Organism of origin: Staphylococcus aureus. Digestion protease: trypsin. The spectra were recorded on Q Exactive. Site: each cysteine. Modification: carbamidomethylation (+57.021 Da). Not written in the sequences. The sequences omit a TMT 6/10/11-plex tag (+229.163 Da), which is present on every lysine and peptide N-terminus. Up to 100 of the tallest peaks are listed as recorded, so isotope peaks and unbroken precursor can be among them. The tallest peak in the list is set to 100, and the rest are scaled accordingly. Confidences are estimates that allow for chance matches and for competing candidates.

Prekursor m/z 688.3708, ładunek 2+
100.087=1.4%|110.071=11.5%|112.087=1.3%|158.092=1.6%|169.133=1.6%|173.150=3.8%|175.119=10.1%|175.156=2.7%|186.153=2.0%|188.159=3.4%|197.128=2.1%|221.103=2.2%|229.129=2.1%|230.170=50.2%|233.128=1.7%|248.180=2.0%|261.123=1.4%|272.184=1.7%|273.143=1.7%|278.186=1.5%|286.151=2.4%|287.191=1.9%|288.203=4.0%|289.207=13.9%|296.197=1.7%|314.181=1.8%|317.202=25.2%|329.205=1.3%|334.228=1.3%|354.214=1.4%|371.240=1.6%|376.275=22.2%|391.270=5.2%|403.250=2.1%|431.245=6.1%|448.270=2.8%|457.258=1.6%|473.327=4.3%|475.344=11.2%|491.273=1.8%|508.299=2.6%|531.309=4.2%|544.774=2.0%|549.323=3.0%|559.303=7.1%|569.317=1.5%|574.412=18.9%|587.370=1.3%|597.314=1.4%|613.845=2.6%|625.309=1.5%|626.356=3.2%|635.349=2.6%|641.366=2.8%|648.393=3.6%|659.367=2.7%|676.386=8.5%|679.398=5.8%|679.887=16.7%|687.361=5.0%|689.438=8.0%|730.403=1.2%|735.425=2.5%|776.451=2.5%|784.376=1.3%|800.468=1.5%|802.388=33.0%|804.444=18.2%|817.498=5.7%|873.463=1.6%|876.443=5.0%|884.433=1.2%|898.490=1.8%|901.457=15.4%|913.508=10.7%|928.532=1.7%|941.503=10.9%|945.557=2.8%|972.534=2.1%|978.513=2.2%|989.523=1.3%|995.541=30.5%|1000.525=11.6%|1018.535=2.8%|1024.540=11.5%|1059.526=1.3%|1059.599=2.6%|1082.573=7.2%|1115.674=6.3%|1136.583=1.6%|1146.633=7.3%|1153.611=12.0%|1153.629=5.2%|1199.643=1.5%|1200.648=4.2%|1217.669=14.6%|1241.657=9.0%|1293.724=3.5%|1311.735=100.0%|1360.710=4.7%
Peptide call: SPYVQHM(ox)LR [0.99]
Modifications: oxidation on M7
Elemental formula: C58[13C]4H99N16[15N]O16S
Theoretical neutral mass: 1374.7281 Da
Share of listed intensity explained: 34%
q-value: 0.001
Precursor neutral mass: 1374.727 Da
Order not fixed by the main ion series: P2-V4
Labelled peaks:
  110.071 imm. H
  112.087 imm. R-NH3
  158.092 y(1)-NH3
  175.119 y(1)
  230.170 intact tag
  288.203 y(2)
  289.207 a(1)
  317.202 b(1)
  371.240 y(3)-CH4SO
  508.299 y(4)-CH4SO
  544.774 b(7)²⁺
  549.323 a(3)
  559.303 b(3)-H2O
  648.393 a(4)
  676.386 b(4)
  735.425 y(6)-CH4SO
  776.451 a(5)
  804.444 b(5)
  898.490 y(7)-CH4SO
  913.508 a(6)
  941.503 b(6)
  995.541 y(8)-CH4SO
  1024.540 b(7)-CH4SO